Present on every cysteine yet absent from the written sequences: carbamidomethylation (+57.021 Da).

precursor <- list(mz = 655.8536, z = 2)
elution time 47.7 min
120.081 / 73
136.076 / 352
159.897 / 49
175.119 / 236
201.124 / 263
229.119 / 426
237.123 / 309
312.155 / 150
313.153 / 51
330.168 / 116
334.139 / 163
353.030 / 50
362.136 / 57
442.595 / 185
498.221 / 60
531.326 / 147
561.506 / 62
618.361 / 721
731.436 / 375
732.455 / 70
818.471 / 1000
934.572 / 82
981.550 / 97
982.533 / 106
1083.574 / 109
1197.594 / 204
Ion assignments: y1 +R = 175.119 | y5 = 531.326 | y6 +S = 618.361 | y7 +I = 731.436 | y8 +S = 818.471 | y9 +Y = 981.550 | y11 +DT = 1197.594 | b2 +ID = 229.119 | b3 +T = 330.168 | b3-H2O = 312.155 | a2 = 201.124 | Y immonium = 136.076
Possible sequences:
#1 IDTYSISATAIR (99%)
Elemental formula: C57H95N15O20
Theoretical neutral mass: 1309.6878 Da
Precursor mass error: +3.7 ppm
Source protein: Uncharacterized protein (HMPREF9195_01993, A0AA87NP83)
Location: 78-89
Precursor neutral mass: 1309.693 Da
Order taken from the database: A8-I11

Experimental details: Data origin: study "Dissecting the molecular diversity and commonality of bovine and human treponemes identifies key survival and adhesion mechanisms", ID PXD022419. Experimental condition: material: cell pellet. Proteins were subjected to digestion with trypsin. MS used: Q Exactive.